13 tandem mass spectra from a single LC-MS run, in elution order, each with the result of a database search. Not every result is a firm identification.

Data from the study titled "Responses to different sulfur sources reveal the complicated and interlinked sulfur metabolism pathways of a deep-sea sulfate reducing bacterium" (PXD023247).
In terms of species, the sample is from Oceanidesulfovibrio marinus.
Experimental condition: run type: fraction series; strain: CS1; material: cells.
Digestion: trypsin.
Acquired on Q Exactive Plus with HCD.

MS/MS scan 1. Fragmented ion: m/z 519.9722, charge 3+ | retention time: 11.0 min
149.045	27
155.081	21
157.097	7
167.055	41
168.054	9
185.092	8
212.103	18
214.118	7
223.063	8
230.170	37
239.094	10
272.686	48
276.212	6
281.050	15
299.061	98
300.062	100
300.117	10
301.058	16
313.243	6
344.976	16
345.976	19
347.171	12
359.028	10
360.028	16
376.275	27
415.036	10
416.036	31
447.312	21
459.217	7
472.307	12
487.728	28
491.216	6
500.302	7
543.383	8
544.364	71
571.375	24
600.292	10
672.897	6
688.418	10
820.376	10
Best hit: VNK[TMT6plex]PSDGSPAK[TMT6plex] - 0.99
Mods: a TMT 6/10/11-plex tag on K3 and a TMT 6/10/11-plex tag on K11
Molecular formula: C62[13C]8H118N16[15N]2O21
Calculated monoisotopic mass: 1556.8928 Da
Precursor neutral mass: 1556.895 Da
What each peak is:
m/z 376.275: y1
m/z 447.312: y2
m/z 544.364: y3
m/z 272.686: y3^2+
m/z 688.418: y5
m/z 672.897: y9^2+
m/z 214.118: b2
m/z 571.375: b3
m/z 543.383: a3
m/z 300.117: internal PSD
m/z 230.170: cleaved tag

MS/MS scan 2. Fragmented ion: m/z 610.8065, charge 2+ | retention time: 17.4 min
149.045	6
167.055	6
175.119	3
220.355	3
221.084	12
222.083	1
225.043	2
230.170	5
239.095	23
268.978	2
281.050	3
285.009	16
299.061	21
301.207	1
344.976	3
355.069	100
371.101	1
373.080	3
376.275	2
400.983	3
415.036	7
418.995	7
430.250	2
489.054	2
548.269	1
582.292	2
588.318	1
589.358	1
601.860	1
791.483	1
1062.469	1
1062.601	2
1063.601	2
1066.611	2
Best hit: [TMT6plex]-SAC[Carbamidomethyl]PTNWR - 0.30
Precursor neutral mass: 1219.598 Da
What each peak is:
m/z 175.119: y1
m/z 548.269: b3
m/z 230.170: cleaved tag

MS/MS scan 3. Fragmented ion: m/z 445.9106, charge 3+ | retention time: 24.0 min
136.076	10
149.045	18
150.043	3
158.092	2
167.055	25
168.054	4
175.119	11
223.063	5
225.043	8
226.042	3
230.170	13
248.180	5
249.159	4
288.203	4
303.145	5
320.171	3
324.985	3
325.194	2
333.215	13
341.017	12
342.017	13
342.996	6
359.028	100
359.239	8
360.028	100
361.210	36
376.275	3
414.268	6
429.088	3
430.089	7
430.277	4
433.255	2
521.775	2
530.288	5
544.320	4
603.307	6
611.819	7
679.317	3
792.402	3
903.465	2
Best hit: LYRPFDNAALR - 0.99
Mods: none
Molecular formula: C61H94N18O16
Calculated monoisotopic mass: 1334.7095 Da
Species: Oceanidesulfovibrio marinus
Precursor neutral mass: 1334.710 Da
What each peak is:
m/z 175.119: y1
m/z 288.203: y2
m/z 359.239: y3
m/z 430.277: y4
m/z 544.320: y5
m/z 903.465: y8
m/z 530.288: y9^2+
m/z 611.819: y10^2+
m/z 433.255: b3
m/z 792.402: b6
m/z 158.092: y1-NH3
m/z 521.775: y9-NH3^2+
m/z 603.307: y10-NH3^2+
m/z 249.159: a2
m/z 136.076: imm(Y)

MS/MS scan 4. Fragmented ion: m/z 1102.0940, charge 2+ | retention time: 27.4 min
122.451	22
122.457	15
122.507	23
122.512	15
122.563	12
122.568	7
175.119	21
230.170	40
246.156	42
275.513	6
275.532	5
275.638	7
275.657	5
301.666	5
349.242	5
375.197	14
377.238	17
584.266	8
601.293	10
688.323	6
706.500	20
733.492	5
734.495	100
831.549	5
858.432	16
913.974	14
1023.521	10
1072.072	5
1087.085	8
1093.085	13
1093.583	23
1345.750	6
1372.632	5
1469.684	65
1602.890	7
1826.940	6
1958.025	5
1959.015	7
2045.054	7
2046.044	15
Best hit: [TMT6plex]-FK[TMT6plex]PPSSGGEGLSPEEAR - 0.99
Mods: a TMT 6/10/11-plex tag on the N-terminus and a TMT 6/10/11-plex tag on K2
Molecular formula: C91[13C]8H157N23[15N]2O31
Calculated monoisotopic mass: 2202.1686 Da
Species: Oceanidesulfovibrio marinus
Precursor neutral mass: 2202.173 Da
What each peak is:
m/z 175.119: y1
m/z 246.156: y2
m/z 375.197: y3
m/z 601.293: y5
m/z 688.323: y6
m/z 858.432: y8
m/z 1372.632: y14
m/z 1469.684: y15
m/z 1826.940: y16
m/z 913.974: y16^2+
m/z 377.238: b1
m/z 734.495: b2
m/z 831.549: b3
m/z 1345.750: b9
m/z 1602.890: b12
m/z 1958.025: b15
m/z 584.266: y5-NH3
m/z 349.242: a1
m/z 706.500: a2
m/z 1093.085: prec-H2O^2+
m/z 1093.583: prec-NH3^2+
m/z 230.170: cleaved tag
m/z 1959.015: b15 isotope

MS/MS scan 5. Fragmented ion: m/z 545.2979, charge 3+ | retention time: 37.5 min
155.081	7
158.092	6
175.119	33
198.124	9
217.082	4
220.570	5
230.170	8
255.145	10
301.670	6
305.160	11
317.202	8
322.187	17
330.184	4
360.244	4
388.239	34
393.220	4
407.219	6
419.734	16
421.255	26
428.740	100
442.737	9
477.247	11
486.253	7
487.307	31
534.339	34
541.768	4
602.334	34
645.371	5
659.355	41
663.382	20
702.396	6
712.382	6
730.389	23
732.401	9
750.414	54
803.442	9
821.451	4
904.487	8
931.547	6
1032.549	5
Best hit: [TMT6plex]-SAVDGAT[Dehydrated]ASELVFR - 0.90
Mods: a TMT 6/10/11-plex tag on the N-terminus and dehydration on T7
Molecular formula: C69[13C]4H117N18[15N]O23
Calculated monoisotopic mass: 1632.8674 Da
Species: Oceanidesulfovibrio marinus
Precursor neutral mass: 1632.872 Da
What each peak is:
m/z 175.119: y1
m/z 322.187: y2
m/z 421.255: y3
m/z 534.339: y4
m/z 663.382: y5
m/z 750.414: y6
m/z 821.451: y7
m/z 904.487: y8
m/z 1032.549: y10
m/z 317.202: b1
m/z 388.239: b2
m/z 487.307: b3
m/z 602.334: b4
m/z 659.355: b5
m/z 730.389: b6
m/z 158.092: y1-NH3
m/z 305.160: y2-NH3
m/z 645.371: y5-H2O
m/z 732.401: y6-H2O
m/z 803.442: y7-H2O
m/z 712.382: b6-H2O
m/z 360.244: a2
m/z 702.396: a6
m/z 155.081: internal AT[Dehydrated]
m/z 217.082: internal SE
m/z 230.170: cleaved tag

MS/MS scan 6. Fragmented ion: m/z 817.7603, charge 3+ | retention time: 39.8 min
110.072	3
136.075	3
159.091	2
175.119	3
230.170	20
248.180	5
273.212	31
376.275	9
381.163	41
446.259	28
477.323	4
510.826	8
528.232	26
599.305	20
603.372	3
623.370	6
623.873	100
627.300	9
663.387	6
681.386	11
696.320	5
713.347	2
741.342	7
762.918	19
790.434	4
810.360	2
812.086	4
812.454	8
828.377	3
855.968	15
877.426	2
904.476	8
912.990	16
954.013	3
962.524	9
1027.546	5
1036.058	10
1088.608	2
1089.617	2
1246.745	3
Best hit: [TMT6plex]-C[Trioxidation]FVNSVYDPEK[TMT6plex]GETK[TMT6plex] - 0.90
Mods: a TMT 6/10/11-plex tag on the N-terminus, trioxidation on C1, a TMT 6/10/11-plex tag on K11 and a TMT 6/10/11-plex tag on K15
Molecular formula: C99[13C]12H174N21[15N]3O35S
Calculated monoisotopic mass: 2450.2608 Da
Species: Oceanidesulfovibrio marinus
Precursor neutral mass: 2450.259 Da
What each peak is:
m/z 376.275: y1
m/z 477.323: y2
m/z 663.387: y4
m/z 510.826: y5^2+
m/z 1246.745: y7
m/z 623.873: y7^2+
m/z 681.386: y8^2+
m/z 762.918: y9^2+
m/z 812.454: y10^2+
m/z 855.968: y11^2+
m/z 912.990: y12^2+
m/z 962.524: y13^2+
m/z 1036.058: y14^2+
m/z 381.163: b1
m/z 528.232: b2
m/z 627.300: b3
m/z 741.342: b4
m/z 828.377: b5
m/z 904.476: y12-NH3^2+
m/z 954.013: y13-NH3^2+
m/z 1027.546: y14-NH3^2+
m/z 810.360: b5-H2O
m/z 599.305: a3
m/z 713.347: a4
m/z 812.086: prec-NH3^3+
m/z 136.075: imm(Y)
m/z 230.170: cleaved tag

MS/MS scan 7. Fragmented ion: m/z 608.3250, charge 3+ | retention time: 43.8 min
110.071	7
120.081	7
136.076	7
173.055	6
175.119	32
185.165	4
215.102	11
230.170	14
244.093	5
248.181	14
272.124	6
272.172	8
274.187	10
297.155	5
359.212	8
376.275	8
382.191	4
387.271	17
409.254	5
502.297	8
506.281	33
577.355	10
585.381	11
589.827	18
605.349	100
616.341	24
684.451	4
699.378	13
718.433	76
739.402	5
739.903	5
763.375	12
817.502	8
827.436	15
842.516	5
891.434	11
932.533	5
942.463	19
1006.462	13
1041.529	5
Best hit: [TMT6plex]-EFVIVDGAM[Oxidation]NDLVR - 0.99
Mods: a TMT 6/10/11-plex tag on the N-terminus and oxidation on M9
Molecular formula: C77[13C]4H132N19[15N]O25S
Calculated monoisotopic mass: 1821.9498 Da
Species: Oceanidesulfovibrio marinus
Precursor neutral mass: 1821.953 Da
What each peak is:
m/z 175.119: y1
m/z 274.187: y2
m/z 387.271: y3
m/z 502.297: y4
m/z 616.341: y5
m/z 763.375: y6
m/z 382.191: y6^2+
m/z 891.434: y8
m/z 1006.462: y9
m/z 359.212: b1
m/z 506.281: b2
m/z 605.349: b3
m/z 718.433: b4
m/z 817.502: b5
m/z 932.533: b6
m/z 699.378: y6-CH4SO
m/z 827.436: y8-CH4SO
m/z 942.463: y9-CH4SO
m/z 1041.529: y10-CH4SO
m/z 577.355: a3
m/z 173.055: internal DG
m/z 215.102: internal VD
m/z 244.093: internal DGA
m/z 272.124: internal VDG
m/z 120.081: imm(F)
m/z 230.170: cleaved tag

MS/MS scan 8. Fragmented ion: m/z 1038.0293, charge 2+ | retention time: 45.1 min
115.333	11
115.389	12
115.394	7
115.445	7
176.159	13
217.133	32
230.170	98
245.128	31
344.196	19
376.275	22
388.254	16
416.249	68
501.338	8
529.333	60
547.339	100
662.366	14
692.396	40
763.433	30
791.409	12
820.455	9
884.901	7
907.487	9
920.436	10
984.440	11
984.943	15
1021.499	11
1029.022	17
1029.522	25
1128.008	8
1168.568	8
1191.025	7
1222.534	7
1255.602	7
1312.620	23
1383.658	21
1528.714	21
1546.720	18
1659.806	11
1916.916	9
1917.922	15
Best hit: [TMT6plex]-WLYAGSFTEEDGNK[TMT6plex] - 0.99
Mods: a TMT 6/10/11-plex tag on the N-terminus and a TMT 6/10/11-plex tag on K14
Molecular formula: C89[13C]8H141N19[15N]2O29
Calculated monoisotopic mass: 2074.0413 Da
Species: Oceanidesulfovibrio marinus
Precursor neutral mass: 2074.044 Da
What each peak is:
m/z 376.275: y1
m/z 547.339: y3
m/z 662.366: y4
m/z 791.409: y5
m/z 1021.499: y7
m/z 1168.568: y8
m/z 1255.602: y9
m/z 1312.620: y10
m/z 1383.658: y11
m/z 1546.720: y12
m/z 1659.806: y13
m/z 416.249: b1
m/z 529.333: b2
m/z 692.396: b3
m/z 763.433: b4
m/z 820.455: b5
m/z 907.487: b6
m/z 1528.714: b11
m/z 388.254: a1
m/z 501.338: a2
m/z 1029.022: prec-H2O^2+
m/z 1029.522: prec-NH3^2+
m/z 230.170: cleaved tag

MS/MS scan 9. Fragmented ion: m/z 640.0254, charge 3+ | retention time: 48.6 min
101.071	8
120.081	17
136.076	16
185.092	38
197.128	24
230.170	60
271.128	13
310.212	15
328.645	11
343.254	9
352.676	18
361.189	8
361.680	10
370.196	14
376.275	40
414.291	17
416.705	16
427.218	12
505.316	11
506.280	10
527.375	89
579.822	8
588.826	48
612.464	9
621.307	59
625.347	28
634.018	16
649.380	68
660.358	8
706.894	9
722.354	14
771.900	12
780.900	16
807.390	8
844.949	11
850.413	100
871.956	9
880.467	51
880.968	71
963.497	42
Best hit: [TMT6plex]-FEDTQIITTLEK[TMT6plex] with a sodium ion in place of a proton (+21.982 Da); the site is not settled - 0.90
Species: Oceanidesulfovibrio marinus
Precursor neutral mass: 1917.054 Da
What each peak is:
m/z 376.275: y1
m/z 649.380: y9^2+
m/z 706.894: y10^2+
m/z 506.280: b2
m/z 621.307: b3
m/z 722.354: b4
m/z 850.413: b5
m/z 963.497: b6
m/z 634.018: prec-H2O^3+
m/z 101.071: imm(Q)
m/z 120.081: imm(F)
m/z 230.170: cleaved tag

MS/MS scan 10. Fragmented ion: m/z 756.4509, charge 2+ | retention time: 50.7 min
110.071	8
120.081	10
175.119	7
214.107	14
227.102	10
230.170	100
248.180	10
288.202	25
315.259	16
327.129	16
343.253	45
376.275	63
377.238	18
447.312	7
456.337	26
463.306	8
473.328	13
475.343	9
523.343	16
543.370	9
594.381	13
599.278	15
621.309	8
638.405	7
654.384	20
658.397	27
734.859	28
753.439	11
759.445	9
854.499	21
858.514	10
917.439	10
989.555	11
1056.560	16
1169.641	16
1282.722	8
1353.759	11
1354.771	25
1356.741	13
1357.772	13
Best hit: [TMT6plex]-LLSDTVMFK[TMT6plex] - 0.99
Mods: a TMT 6/10/11-plex tag on the N-terminus and a TMT 6/10/11-plex tag on K9
Molecular formula: C64[13C]8H120N12[15N]2O18S
Calculated monoisotopic mass: 1510.8835 Da
Species: Oceanidesulfovibrio marinus
Precursor neutral mass: 1510.887 Da
What each peak is:
m/z 376.275: y1
m/z 523.343: y2
m/z 654.384: y3
m/z 854.499: y5
m/z 1056.560: y7
m/z 1169.641: y8
m/z 343.253: b1
m/z 456.337: b2
m/z 543.370: b3
m/z 658.397: b4
m/z 759.445: b5
m/z 858.514: b6
m/z 989.555: b7
m/z 315.259: a1
m/z 120.081: imm(F)
m/z 230.170: cleaved tag

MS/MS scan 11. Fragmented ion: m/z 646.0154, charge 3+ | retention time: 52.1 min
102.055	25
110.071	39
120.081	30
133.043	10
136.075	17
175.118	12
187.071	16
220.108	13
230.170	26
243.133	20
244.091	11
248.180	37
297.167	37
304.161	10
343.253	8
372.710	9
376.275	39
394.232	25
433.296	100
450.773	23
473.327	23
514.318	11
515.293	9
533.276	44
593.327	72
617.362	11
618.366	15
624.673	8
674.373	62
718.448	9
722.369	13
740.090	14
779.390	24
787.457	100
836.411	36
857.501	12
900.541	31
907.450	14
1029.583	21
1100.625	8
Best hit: [TMT6plex]-LMAELLEAGGEC[Carbamidomethyl]GK[TMT6plex] - 0.99
Mods: a TMT 6/10/11-plex tag on the N-terminus, carbamidomethylation on C12 and a TMT 6/10/11-plex tag on K14
Molecular formula: C77[13C]8H144N18[15N]2O26S2
Calculated monoisotopic mass: 1935.0211 Da
Precursor neutral mass: 1935.024 Da
What each peak is:
m/z 376.275: y1
m/z 433.296: y2
m/z 593.327: y3
m/z 297.167: y3^2+
m/z 722.369: y4
m/z 779.390: y5
m/z 836.411: y6
m/z 907.450: y7
m/z 343.253: b1
m/z 674.373: b4
m/z 787.457: b5
m/z 900.541: b6
m/z 1029.583: b7
m/z 1100.625: b8
m/z 187.071: internal GE
m/z 243.133: internal EL
m/z 244.091: internal GGE
m/z 102.055: imm(E)
m/z 133.043: imm(C(cam))
m/z 230.170: cleaved tag

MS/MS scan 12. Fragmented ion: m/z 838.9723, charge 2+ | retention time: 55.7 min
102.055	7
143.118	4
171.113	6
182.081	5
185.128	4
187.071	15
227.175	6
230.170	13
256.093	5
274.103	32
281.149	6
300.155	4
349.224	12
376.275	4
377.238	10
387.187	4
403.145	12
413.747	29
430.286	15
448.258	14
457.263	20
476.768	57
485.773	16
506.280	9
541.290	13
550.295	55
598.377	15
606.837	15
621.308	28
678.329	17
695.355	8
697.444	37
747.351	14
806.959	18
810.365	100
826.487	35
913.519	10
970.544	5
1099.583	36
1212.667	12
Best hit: [TMT6plex]-SLPAVESGELLAVY - 0.99
Mods: a TMT 6/10/11-plex tag on the N-terminus
Molecular formula: C74[13C]4H126N15[15N]O24
Calculated monoisotopic mass: 1675.9235 Da
Species: Oceanidesulfovibrio marinus
Precursor neutral mass: 1675.930 Da
What each peak is:
m/z 182.081: y1
m/z 281.149: y2
m/z 430.286: b2
m/z 598.377: b4
m/z 697.444: b5
m/z 826.487: b6
m/z 913.519: b7
m/z 970.544: b8
m/z 1099.583: b9
m/z 1212.667: b10
m/z 256.093: internal ESG-H2O
m/z 274.103: internal ESG
m/z 300.155: internal AVE
m/z 387.187: internal AVES
m/z 403.145: internal ESGE
m/z 102.055: imm(E)
m/z 230.170: cleaved tag

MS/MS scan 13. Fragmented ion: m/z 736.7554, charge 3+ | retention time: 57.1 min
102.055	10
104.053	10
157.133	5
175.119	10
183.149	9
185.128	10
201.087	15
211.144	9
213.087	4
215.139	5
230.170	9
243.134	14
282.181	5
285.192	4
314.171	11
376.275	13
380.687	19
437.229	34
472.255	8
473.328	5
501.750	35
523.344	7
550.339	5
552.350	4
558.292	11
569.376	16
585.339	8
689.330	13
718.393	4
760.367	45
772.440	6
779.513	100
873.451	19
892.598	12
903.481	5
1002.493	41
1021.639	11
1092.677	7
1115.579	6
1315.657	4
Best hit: [TMT6plex]-NSEEAIELAELPLPAILR with an M+1 precursor - 0.99
Mods: a TMT 6/10/11-plex tag on the N-terminus
Molecular formula: C96[13C]4H168N23[15N]O31
Calculated monoisotopic mass: 2206.2412 Da
Species: Oceanidesulfovibrio marinus
Precursor neutral mass: 2207.244 Da (M+1 peak)
What each peak is:
m/z 175.119: y1
m/z 569.376: y5
m/z 285.192: y5^2+
m/z 779.513: y7
m/z 892.598: y8
m/z 1021.639: y9
m/z 1092.677: y10
m/z 689.330: b4
m/z 760.367: b5
m/z 873.451: b6
m/z 1002.493: b7
m/z 1115.579: b8
m/z 1315.657: b10
m/z 552.350: y5-NH3
m/z 157.133: internal AI-CO
m/z 183.149: internal LP-CO
m/z 185.128: internal AI
m/z 201.087: internal EA
m/z 211.144: internal LP
m/z 215.139: internal IE-CO
m/z 243.134: internal IE
m/z 282.181: internal LPA
m/z 314.171: internal EAI
m/z 102.055: imm(E)
m/z 230.170: cleaved tag